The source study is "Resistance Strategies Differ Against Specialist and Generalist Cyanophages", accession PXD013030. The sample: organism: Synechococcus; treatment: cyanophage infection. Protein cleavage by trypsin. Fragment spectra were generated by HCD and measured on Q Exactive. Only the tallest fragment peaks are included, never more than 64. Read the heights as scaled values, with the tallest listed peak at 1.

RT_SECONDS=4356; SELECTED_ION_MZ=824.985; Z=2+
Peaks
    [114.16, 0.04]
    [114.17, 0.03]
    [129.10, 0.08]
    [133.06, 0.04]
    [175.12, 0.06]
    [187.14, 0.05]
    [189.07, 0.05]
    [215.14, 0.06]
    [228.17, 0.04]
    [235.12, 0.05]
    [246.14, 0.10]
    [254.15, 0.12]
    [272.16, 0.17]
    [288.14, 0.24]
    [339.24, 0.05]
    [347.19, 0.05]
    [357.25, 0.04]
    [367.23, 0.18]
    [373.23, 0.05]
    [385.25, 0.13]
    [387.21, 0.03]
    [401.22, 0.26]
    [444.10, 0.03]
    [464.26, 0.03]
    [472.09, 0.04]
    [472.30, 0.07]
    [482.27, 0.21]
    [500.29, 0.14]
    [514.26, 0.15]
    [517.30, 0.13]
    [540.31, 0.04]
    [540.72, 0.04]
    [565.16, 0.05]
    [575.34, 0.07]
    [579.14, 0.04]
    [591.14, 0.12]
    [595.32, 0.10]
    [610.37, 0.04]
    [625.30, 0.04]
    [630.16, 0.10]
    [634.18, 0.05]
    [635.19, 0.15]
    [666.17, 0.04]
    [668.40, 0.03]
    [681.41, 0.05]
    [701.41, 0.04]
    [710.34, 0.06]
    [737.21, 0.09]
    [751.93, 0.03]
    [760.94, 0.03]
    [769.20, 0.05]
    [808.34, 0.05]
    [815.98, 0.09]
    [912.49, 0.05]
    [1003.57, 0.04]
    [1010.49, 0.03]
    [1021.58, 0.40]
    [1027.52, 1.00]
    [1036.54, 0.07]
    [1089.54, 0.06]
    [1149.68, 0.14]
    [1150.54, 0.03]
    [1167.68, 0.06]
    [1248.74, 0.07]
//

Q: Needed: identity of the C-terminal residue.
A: Lysine, K.

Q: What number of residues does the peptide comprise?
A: It contains 15 residues.

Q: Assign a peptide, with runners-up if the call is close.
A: GMVLVKPNSIKPHTK (high)

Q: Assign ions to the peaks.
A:
482.27 y4
610.37 y5
1021.58 y9
1149.68 y10
575.34 y10(2+)
1248.74 y11
681.41 y12(2+)
189.07 b2
288.14 b3
401.22 b4
500.29 b5
1167.68 b11
701.41 b13(2+)
751.93 b14(2+)
464.26 y4-18
1003.57 y9-18
373.23 a4
472.30 a5
815.98 p-18(2+)
339.24 int IKP
540.31 int PNSIK

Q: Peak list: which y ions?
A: y4, y5, y9, y10, y11 and y12.

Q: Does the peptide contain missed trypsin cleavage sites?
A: No.

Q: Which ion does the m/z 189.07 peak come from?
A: Peak m/z 189.07 -> b2: the first 2 residues (GM), charge 1+.

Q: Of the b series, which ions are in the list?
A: b2, b3, b4, b5, b11, b13 and b14.